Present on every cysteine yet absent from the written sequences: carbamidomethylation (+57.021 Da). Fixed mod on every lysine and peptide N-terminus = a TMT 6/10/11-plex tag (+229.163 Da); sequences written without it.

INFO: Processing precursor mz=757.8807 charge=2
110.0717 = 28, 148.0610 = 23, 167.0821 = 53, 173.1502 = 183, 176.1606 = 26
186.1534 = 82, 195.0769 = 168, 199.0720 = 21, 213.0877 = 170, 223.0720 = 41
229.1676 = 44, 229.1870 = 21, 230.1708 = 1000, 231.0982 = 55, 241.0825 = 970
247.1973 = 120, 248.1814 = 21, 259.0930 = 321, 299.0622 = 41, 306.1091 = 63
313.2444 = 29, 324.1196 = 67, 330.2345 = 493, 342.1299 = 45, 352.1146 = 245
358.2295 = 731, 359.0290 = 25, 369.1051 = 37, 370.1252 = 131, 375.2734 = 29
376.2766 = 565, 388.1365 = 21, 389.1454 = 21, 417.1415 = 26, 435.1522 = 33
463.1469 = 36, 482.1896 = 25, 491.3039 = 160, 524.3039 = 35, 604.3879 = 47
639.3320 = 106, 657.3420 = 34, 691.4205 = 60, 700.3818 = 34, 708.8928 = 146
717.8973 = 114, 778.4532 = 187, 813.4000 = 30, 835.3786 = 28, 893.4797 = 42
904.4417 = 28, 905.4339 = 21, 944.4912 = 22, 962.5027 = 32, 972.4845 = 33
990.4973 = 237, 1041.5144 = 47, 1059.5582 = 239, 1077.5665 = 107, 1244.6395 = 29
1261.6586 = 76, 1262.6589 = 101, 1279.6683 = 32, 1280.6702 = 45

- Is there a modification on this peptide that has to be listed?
  Yes. To report: phosphorylation on S3.

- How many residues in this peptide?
  Its length is 9 residues.

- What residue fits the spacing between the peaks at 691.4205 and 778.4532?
  The difference is 87.0327, which corresponds to serine (S), residue mass 87.0320.

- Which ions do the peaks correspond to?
  m/z 376.2766: y1
m/z 491.3039: y2
m/z 604.3879: y3
m/z 691.4205: y4
m/z 778.4532: y5
m/z 893.4797: y6
m/z 358.2295: b1
m/z 962.5027: y7-98
m/z 1059.5582: y8-98
m/z 524.3039: b3-98
m/z 639.3320: b4-98
m/z 813.4000: b6-98
m/z 1041.5144: b8-98
m/z 330.2345: a1
m/z 708.8928: parent-98^2+
m/z 230.1708: cleaved tag

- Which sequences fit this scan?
  QPS(ph)DSSIDK
Match confidence: secure

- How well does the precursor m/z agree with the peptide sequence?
  m/z calculated: 757.8788. Resulting error: +2.5 ppm.

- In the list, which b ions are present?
  b1.

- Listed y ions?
  y1, y2, y3, y4, y5 and y6.